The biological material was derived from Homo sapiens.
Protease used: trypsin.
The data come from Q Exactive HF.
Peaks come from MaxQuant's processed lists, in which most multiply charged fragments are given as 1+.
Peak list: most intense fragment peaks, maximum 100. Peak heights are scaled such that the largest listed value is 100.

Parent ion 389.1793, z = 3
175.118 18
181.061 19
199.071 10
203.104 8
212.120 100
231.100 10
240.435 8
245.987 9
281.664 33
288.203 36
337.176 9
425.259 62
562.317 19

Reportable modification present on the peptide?
No modification to report.

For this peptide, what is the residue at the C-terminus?
R = arginine.

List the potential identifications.
1) EDTEEHHLR [99%]

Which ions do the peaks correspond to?
175.118 is y1+; 281.664 is y4++; 288.203 is y2+; 337.176 is y5-H2O++; 425.259 is y3+; 562.317 is y4+

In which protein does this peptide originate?
Heterogeneous nuclear ribonucleoprotein A1 (HNRNPA1, P09651), residues 114 to 122; the same sequence is also encoded elsewhere (other genes: 3).

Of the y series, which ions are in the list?
y1, y2, y3 and y4.

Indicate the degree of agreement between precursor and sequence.
The deviation from the calculated m/z of 389.1793 is +0.1 ppm.

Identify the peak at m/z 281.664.
The peak at m/z 281.664 belongs to y4++, i.e. the last 4 residues (HHLR), charge 2+.